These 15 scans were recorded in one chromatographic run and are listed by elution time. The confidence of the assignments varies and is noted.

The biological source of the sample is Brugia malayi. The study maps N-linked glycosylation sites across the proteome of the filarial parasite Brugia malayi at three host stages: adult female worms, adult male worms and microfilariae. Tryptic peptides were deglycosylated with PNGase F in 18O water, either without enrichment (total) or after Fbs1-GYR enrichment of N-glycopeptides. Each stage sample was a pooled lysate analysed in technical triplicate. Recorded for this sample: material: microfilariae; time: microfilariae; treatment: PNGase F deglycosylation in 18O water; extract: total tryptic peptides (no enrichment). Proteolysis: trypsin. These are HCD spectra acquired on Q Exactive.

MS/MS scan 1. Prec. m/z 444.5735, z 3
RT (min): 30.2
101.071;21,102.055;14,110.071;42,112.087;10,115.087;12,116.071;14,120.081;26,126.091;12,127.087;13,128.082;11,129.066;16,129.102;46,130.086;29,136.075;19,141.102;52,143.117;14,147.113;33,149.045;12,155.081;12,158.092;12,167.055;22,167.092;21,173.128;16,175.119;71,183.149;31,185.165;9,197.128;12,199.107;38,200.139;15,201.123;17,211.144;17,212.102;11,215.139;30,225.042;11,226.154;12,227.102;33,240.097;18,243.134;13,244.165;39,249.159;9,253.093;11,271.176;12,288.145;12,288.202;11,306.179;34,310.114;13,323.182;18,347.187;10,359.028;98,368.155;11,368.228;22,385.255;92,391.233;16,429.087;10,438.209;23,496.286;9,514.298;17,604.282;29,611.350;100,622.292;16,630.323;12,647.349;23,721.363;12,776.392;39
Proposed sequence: KH(cam)DPSVPEPIR (75%)
Peaks accounted for: y1 = 175.119 | y2 = 288.202 | y3 = 385.255 | y4 = 514.298 | y5 = 611.350 | y5++ = 306.179 | b2 = 323.182 | b3 = 438.209 | b5 = 622.292 | b6 = 721.363 | y1-NH3 = 158.092 | y2-NH3 = 271.176 | y3-NH3 = 368.228 | y4-H2O = 496.286 | b5-H2O = 604.282 | immonium E = 102.055 | immonium H = 110.071 | immonium R-NH3 = 112.087

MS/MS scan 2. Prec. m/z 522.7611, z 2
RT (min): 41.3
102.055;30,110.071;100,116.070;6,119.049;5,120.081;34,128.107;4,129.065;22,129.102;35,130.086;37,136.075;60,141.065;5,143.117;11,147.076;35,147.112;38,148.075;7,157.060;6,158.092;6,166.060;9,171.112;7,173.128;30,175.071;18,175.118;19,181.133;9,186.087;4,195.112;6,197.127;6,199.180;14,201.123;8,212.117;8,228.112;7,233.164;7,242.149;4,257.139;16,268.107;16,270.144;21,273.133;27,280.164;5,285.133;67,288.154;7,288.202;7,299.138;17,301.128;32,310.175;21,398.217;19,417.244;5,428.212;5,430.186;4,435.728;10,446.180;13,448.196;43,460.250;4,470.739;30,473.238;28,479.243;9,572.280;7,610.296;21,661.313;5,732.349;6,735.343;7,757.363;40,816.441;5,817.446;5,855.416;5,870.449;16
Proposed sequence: SSIFHYYK (99%)
Peaks accounted for: y1 = 147.112 | y2 = 310.175 | y3 = 473.238 | y4 = 610.296 | y5 = 757.363 | y6 = 870.449 | y6++ = 435.728 | y7++ = 479.243 | b2 = 175.071 | b3 = 288.154 | b5 = 572.280 | b6 = 735.343 | y1-H2O = 129.102 | y1-NH3 = 130.086 | b2-H2O = 157.060 | b3-H2O = 270.144 | a2 = 147.076 | internal SI-CO = 173.128 | internal SI = 201.123 | internal FH-CO = 257.139 | internal HY-CO = 273.133 | internal FH = 285.133 | internal HY = 301.128 | internal IFH = 398.217 | internal FHY = 448.196 | immonium H = 110.071 | immonium F = 120.081 | immonium Y = 136.075

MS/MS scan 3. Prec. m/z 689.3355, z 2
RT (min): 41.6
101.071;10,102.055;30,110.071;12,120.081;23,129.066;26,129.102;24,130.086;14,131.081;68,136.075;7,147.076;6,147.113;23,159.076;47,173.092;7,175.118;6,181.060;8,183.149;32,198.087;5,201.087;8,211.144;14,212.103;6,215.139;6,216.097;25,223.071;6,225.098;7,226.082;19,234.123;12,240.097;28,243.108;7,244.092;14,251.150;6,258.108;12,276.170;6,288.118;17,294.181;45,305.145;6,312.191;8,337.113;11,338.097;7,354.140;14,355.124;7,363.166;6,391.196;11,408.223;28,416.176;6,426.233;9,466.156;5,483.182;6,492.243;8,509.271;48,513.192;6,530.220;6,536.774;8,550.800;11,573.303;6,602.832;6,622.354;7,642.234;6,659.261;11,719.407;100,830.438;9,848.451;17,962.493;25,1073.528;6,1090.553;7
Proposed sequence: SAEQNEPITNFK (99%)
Peaks accounted for: y1 = 147.113 | y2 = 294.181 | y3 = 408.223 | y4 = 509.271 | y5 = 622.354 | y6 = 719.407 | y7 = 848.451 | y8 = 962.493 | y9 = 1090.553 | b2 = 159.076 | b3 = 288.118 | b4 = 416.176 | b5 = 530.220 | b6 = 659.261 | y1-H2O = 129.102 | y1-NH3 = 130.086 | y2-H2O = 276.170 | y3-NH3 = 391.196 | y4-NH3 = 492.243 | y7-H2O = 830.438 | y9-NH3 = 1073.528 | y9-H2O++ = 536.774 | b5-NH3 = 513.192 | b6-NH3 = 642.234 | a2 = 131.081 | internal AE-CO = 173.092 | internal PI-CO = 183.149 | internal TN-H2O = 198.087 | internal AE = 201.087 | internal PI = 211.144 | internal IT = 215.139 | internal TN = 216.097 | internal NE-H2O = 226.082 | internal EQ-H2O = 240.097 | internal QN = 243.108 | internal NE = 244.092 | internal EQ = 258.108 | internal PIT = 312.191 | internal TNF = 363.166 | internal PITN = 426.233 | internal PITNF = 573.303 | immonium Q = 101.071 | immonium E = 102.055 | immonium F = 120.081

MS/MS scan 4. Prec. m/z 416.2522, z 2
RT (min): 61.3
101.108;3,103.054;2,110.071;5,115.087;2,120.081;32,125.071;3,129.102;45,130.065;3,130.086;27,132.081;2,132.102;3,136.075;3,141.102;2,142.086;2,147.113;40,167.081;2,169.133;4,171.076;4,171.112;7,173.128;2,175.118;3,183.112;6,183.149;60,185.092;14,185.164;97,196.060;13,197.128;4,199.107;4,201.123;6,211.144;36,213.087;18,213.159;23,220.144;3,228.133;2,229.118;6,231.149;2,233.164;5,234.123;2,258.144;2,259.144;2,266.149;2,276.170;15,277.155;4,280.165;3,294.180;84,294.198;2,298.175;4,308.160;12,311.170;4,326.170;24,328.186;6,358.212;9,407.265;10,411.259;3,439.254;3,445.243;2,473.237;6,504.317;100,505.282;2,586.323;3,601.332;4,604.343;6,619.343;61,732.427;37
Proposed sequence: VLDPIFK (99%)
Peaks accounted for: y1 = 147.113 | y2 = 294.180 | y3 = 407.265 | y4 = 504.317 | y5 = 619.343 | y6 = 732.427 | b2 = 213.159 | b3 = 328.186 | y1-H2O = 129.102 | y1-NH3 = 130.086 | y2-H2O = 276.170 | y2-NH3 = 277.155 | y5-H2O = 601.332 | a2 = 185.164 | internal PI-CO = 183.149 | internal DP-CO = 185.092 | internal LD-CO = 201.123 | internal PI = 211.144 | internal DP = 213.087 | internal LD = 229.118 | internal LDP = 326.170 | internal PIF = 358.212 | internal LDPI = 439.254 | internal DPIF = 473.237 | immonium K = 101.108 | immonium F = 120.081

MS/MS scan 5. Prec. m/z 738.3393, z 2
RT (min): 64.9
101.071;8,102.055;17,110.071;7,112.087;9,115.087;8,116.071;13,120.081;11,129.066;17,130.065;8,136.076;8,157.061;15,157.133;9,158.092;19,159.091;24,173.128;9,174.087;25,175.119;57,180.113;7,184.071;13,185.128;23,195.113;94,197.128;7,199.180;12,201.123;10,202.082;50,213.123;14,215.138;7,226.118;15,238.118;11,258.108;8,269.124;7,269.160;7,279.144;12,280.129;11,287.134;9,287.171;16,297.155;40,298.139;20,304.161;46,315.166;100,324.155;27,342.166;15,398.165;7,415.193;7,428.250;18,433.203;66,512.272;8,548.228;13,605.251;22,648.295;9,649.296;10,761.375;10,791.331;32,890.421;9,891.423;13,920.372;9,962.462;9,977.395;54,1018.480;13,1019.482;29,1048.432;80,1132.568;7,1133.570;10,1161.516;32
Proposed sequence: NSLIAGEWGN(deam)EER (99%)
Peaks accounted for: y1 = 175.119 | y2 = 304.161 | y3 = 433.203 | y4 = 548.228 | y5 = 605.251 | y6 = 791.331 | y7 = 920.372 | y8 = 977.395 | y9 = 1048.432 | y10 = 1161.516 | b2 = 202.082 | b3 = 315.166 | b4 = 428.250 | y1-NH3 = 158.092 | y2-NH3 = 287.134 | y3-H2O = 415.193 | b2-H2O = 184.071 | b3-H2O = 297.155 | b3-NH3 = 298.139 | a2 = 174.087 | a3 = 287.171 | internal AG-CO = 101.071 | internal AG = 129.066 | internal IA-CO = 157.133 | internal SL-CO = 173.128 | internal IA = 185.128 | internal SL = 201.123 | internal AGE = 258.108 | immonium E = 102.055 | immonium R-NH3 = 112.087 | immonium W = 159.091

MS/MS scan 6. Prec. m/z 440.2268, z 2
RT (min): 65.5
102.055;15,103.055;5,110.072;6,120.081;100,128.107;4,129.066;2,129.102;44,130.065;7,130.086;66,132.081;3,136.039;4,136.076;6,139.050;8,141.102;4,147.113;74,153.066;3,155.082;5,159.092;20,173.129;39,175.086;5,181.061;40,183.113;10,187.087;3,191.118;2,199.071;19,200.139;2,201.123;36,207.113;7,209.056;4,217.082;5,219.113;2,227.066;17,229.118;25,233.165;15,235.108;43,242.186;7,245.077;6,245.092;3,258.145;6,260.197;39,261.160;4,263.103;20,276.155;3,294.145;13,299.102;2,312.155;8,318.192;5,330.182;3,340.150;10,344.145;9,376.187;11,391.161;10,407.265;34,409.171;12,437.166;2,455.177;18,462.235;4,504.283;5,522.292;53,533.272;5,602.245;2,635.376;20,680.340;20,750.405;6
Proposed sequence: EDLDFLK (98%)
Peaks accounted for: y1 = 147.113 | y2 = 260.197 | y3 = 407.265 | y4 = 522.292 | y5 = 635.376 | y5++ = 318.192 | y6 = 750.405 | b2 = 245.077 | y1-H2O = 129.102 | y1-NH3 = 130.086 | y2-H2O = 242.186 | y4-H2O = 504.283 | b2-H2O = 227.066 | b3-H2O = 340.150 | b4-H2O = 455.177 | b5-H2O = 602.245 | a1 = 102.055 | a2 = 217.082 | internal DL-CO = 201.123 | internal DL = 229.118 | internal FL-CO = 233.165 | internal DF-CO = 235.108 | internal FL = 261.160 | internal DF = 263.103 | internal DLD = 344.145 | internal LDF = 376.187 | immonium F = 120.081

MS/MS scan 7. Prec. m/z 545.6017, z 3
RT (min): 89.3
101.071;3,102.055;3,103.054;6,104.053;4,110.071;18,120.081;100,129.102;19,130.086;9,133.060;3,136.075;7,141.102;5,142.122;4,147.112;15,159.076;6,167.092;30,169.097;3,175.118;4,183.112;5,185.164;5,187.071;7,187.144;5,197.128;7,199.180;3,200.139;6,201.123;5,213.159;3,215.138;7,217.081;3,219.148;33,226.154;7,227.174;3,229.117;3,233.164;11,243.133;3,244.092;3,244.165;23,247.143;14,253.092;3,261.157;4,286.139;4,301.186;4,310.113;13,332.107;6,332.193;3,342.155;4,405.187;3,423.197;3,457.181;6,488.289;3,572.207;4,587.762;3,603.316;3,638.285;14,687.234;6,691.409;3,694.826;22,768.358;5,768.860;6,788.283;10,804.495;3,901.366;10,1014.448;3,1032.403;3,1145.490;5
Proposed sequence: VFITDDFH(cam)DIMPK (70%)
Peaks accounted for: y1 = 147.112 | y2 = 244.165 | y4 = 488.289 | y5 = 603.316 | y9++ = 587.762 | y10++ = 638.285 | y11++ = 694.826 | y12++ = 768.358 | b2 = 247.143 | y1-H2O = 129.102 | y1-NH3 = 130.086 | y2-H2O = 226.154 | a2 = 219.148 | internal IT-CO = 187.144 | internal IT-H2O = 197.128 | internal DI-CO = 201.123 | internal IT = 215.138 | internal TD = 217.081 | internal DI = 229.117 | internal FI-CO = 233.164 | internal FI = 261.157 | internal H(cam)D = 310.113 | internal TDD = 332.107 | internal FH(cam) = 342.155 | internal H(cam)DI = 423.197 | internal DFH(cam) = 457.181 | internal DDFH(cam) = 572.207 | immonium M = 104.053 | immonium H = 110.071 | immonium F = 120.081 | y12++ iso1 = 768.860

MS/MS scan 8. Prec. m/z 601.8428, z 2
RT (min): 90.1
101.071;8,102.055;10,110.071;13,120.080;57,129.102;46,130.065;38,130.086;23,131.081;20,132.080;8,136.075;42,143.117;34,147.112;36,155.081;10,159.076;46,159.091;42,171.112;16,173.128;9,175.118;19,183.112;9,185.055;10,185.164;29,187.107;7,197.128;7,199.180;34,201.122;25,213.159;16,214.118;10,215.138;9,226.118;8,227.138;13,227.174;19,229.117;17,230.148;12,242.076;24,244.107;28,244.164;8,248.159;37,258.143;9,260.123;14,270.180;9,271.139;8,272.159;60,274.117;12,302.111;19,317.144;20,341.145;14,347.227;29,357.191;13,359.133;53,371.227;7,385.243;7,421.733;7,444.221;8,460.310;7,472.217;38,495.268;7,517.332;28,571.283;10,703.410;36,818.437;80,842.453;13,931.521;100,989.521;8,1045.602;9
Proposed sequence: TGIIDWGLVTK (99%)
Peaks accounted for: y1 = 147.112 | y2 = 248.159 | y3 = 347.227 | y4 = 460.310 | y5 = 517.332 | y6 = 703.410 | y7 = 818.437 | y8 = 931.521 | b2 = 159.076 | b3 = 272.159 | b4 = 385.243 | y1-H2O = 129.102 | y1-NH3 = 130.086 | y2-H2O = 230.148 | a2 = 131.081 | a3 = 244.164 | internal GI-CO = 143.117 | internal GI = 171.112 | internal VT-CO = 173.128 | internal VT-H2O = 183.112 | internal LV-CO = 185.164 | internal II-CO = 199.180 | internal VT = 201.122 | internal LV = 213.159 | internal II = 227.174 | internal ID = 229.117 | internal WG = 244.107 | internal GLV = 270.180 | internal DW-CO = 274.117 | internal DW = 302.111 | internal WGL = 357.191 | internal DWG = 359.133 | internal GLVT = 371.227 | internal IDWG = 472.217 | immonium W = 159.091

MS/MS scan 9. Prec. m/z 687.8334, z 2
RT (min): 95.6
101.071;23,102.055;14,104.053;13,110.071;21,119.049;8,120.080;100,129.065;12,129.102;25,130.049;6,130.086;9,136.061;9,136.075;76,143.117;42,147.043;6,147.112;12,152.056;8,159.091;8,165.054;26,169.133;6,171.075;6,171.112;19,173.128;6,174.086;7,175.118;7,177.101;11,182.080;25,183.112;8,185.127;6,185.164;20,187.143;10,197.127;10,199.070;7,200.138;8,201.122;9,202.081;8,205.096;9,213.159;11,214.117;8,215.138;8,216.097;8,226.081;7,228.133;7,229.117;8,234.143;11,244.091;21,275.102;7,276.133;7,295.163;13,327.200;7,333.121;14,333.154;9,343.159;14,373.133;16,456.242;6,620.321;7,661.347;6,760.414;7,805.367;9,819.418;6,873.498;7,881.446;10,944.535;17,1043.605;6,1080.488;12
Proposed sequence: IVNEEYGFQIY (85%)
Peaks accounted for: y1 = 182.080 | y2 = 295.163 | b2 = 213.159 | b3 = 327.200 | b4 = 456.242 | b7 = 805.367 | b9 = 1080.488 | a2 = 185.164 | internal GFQ = 333.154 | internal VNE = 343.159 | internal NEE = 373.133 | immonium Q = 101.071 | immonium E = 102.055 | immonium F = 120.080 | immonium Y = 136.075

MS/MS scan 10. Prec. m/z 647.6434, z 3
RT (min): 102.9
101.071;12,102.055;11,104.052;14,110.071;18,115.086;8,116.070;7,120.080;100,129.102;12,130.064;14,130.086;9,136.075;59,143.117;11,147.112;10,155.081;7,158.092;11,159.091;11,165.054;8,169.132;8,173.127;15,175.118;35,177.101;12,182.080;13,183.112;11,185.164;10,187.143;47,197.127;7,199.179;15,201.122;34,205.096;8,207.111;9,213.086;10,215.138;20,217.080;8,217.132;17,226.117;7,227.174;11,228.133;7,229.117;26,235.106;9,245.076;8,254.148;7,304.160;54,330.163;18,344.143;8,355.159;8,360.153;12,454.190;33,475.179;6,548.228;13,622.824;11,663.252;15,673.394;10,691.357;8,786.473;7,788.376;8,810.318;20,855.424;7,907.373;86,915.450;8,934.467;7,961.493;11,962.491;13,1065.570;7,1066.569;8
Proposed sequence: TLDIANSFAVPFDEDER at M+2 (99%)
Peaks accounted for: y1 = 175.118 | y2 = 304.160 | y4 = 548.228 | y5 = 663.252 | y6 = 810.318 | y7 = 907.373 | y7++ = 454.190 | b2 = 215.138 | b3 = 330.163 | y1-NH3 = 158.092 | b2-H2O = 197.127 | b9-H2O = 915.450 | a2 = 187.143 | internal LD-CO = 201.122 | internal SF-CO = 207.111 | internal DE-CO = 217.080 | internal LD = 229.117 | internal SF = 235.106 | internal DE = 245.076 | internal PFD = 360.153 | immonium E = 102.055 | immonium F = 120.080

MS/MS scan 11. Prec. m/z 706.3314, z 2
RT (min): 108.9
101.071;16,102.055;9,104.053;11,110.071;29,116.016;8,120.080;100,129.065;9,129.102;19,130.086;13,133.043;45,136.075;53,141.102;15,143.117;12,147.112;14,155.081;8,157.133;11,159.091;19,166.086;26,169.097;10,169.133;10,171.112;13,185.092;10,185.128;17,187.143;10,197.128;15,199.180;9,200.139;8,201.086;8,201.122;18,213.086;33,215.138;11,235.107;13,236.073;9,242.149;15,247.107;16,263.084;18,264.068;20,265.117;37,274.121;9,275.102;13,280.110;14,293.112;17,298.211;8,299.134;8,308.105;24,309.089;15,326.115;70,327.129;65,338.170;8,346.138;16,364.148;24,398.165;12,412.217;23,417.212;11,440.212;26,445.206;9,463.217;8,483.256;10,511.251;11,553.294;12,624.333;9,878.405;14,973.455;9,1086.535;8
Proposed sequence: EYAVAPDNIIC(cam)F (99%)
Peaks accounted for: y1 = 166.086 | y2 = 326.115 | y7 = 878.405 | b2 = 293.112 | b3 = 364.148 | b4 = 463.217 | b9 = 973.455 | b10 = 1086.535 | y2-H2O = 308.105 | b2-H2O = 275.102 | b3-H2O = 346.138 | b4-H2O = 445.206 | a1 = 102.055 | a2 = 265.117 | internal AVA = 242.149 | internal PDN = 327.129 | internal APDN = 398.165 | internal PDNI = 440.212 | internal PDNII = 553.294 | immonium F = 120.080 | immonium C(cam) = 133.043 | immonium Y = 136.075

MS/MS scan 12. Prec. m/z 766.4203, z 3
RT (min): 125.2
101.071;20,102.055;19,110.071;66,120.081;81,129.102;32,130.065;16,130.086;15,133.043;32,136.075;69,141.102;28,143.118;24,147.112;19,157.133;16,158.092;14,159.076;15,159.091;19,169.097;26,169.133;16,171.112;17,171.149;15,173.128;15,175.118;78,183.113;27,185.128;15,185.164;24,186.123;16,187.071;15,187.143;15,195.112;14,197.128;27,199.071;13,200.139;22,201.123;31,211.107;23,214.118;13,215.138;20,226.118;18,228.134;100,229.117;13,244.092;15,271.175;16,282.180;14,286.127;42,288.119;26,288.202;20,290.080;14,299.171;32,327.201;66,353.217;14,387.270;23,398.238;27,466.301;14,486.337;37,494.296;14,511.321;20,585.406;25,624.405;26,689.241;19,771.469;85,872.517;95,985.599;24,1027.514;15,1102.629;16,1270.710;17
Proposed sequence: LNVLALGGC(cam)EPAN(deam)ITGEVVVIR at M+2 (85%)
Peaks accounted for: y1 = 175.118 | y2 = 288.202 | y3 = 387.270 | y4 = 486.337 | y5 = 585.406 | y7 = 771.469 | y8 = 872.517 | y9 = 985.599 | b2 = 228.134 | b3 = 327.201 | b5 = 511.321 | b6 = 624.405 | b10 = 1027.514 | y1-NH3 = 158.092 | y2-NH3 = 271.175 | b2-NH3 = 211.107 | b5-NH3 = 494.296 | a2 = 200.139 | internal TGE = 288.119 | internal ALGG = 299.171 | internal NVLA = 398.238 | immonium E = 102.055 | immonium C(cam) = 133.043

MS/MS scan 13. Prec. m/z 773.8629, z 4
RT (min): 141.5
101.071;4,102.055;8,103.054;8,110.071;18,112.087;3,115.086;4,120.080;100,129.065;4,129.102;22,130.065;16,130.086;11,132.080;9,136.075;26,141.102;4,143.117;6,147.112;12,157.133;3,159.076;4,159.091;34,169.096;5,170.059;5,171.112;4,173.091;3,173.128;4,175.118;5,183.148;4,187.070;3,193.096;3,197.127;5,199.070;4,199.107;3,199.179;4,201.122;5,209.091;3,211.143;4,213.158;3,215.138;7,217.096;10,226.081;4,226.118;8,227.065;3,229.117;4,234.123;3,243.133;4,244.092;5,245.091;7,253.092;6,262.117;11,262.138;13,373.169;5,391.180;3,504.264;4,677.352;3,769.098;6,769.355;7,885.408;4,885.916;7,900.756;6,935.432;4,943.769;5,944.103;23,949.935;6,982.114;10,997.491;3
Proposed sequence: FNEYRPQWAEWDDLKDHQDLLEDK at M+2 (90%)
Peaks accounted for: y1 = 147.112 | y2 = 262.138 | y3 = 391.180 | y4 = 504.264 | y8 = 997.491 | y11++ = 677.352 | y14++ = 885.408 | y15++ = 949.935 | b2 = 262.117 | b7 = 935.432 | b21+++ = 900.756 | b22+++ = 943.769 | b23+++ = 982.114 | y1-H2O = 129.102 | y1-NH3 = 130.086 | y3-H2O = 373.169 | b2-NH3 = 245.091 | a2 = 234.123 | precursor-NH3++++ = 769.098 | internal DL-CO = 201.122 | internal LE-CO = 215.138 | internal NE-H2O = 226.081 | internal PQ = 226.118 | internal DL = 229.117 | internal LE = 243.133 | internal NE = 244.092 | internal DH = 253.092 | immonium Q = 101.071 | immonium E = 102.055 | immonium H = 110.071 | immonium R-NH3 = 112.087 | immonium F = 120.080 | immonium Y = 136.075 | immonium W = 159.091 | precursor-NH3++++ iso1 = 769.355 | y14++ iso1 = 885.916 | b22+++ iso1 = 944.103

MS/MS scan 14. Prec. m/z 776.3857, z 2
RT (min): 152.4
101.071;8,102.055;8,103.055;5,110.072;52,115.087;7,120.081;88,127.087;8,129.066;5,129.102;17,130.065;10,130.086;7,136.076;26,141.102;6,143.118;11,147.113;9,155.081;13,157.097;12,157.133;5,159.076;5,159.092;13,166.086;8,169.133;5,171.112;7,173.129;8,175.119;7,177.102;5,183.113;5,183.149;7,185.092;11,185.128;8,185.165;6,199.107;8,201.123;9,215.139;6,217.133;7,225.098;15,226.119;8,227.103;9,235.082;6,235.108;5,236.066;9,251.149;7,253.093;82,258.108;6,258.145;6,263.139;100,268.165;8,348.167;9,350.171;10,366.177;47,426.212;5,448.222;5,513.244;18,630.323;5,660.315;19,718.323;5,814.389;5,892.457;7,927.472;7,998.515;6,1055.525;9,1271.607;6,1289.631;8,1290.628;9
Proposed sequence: DHIFFPGLAGFSPF (99%)
Peaks accounted for: y1 = 166.086 | y2 = 263.139 | y3 = 350.171 | y9 = 892.457 | b2 = 253.093 | b3 = 366.177 | b4 = 513.244 | b5 = 660.315 | b7 = 814.389 | b8 = 927.472 | b9 = 998.515 | b10 = 1055.525 | b12 = 1289.631 | b2-H2O = 235.082 | b3-H2O = 348.167 | a2 = 225.098 | internal AG-CO = 101.071 | internal PG-CO = 127.087 | internal AG = 129.066 | internal GL-CO = 143.118 | internal PG = 155.081 | internal SP-CO = 157.097 | internal LA-CO = 157.133 | internal GL = 171.112 | internal SP = 185.092 | internal LA = 185.128 | internal FS = 235.108 | internal HI = 251.149 | internal PGL = 268.165 | immonium H = 110.072 | immonium F = 120.081 | b12 iso1 = 1290.628

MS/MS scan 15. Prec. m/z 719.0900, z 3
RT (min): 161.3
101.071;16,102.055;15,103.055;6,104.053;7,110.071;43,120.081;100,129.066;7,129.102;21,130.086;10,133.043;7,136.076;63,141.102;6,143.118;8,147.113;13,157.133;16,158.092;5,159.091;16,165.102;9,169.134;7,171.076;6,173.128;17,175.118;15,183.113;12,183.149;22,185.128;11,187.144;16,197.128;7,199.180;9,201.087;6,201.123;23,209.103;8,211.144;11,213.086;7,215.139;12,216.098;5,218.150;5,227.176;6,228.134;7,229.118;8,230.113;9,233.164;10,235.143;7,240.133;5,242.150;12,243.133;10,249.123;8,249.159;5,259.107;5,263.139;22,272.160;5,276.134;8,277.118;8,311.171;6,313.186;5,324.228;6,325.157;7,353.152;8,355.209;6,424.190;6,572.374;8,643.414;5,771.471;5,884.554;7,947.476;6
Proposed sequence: QYLDQTVVPILLQALGALAK at M+1 (85%)
Peaks accounted for: y1 = 147.113 | y2 = 218.150 | y6 = 572.374 | y7 = 643.414 | y8 = 771.471 | y9 = 884.554 | b8 = 947.476 | y1-H2O = 129.102 | y1-NH3 = 130.086 | y2-NH3 = 201.123 | a1 = 101.071 | internal ALG = 242.150 | internal LQA = 313.186 | internal PIL = 324.228 | immonium Y = 136.076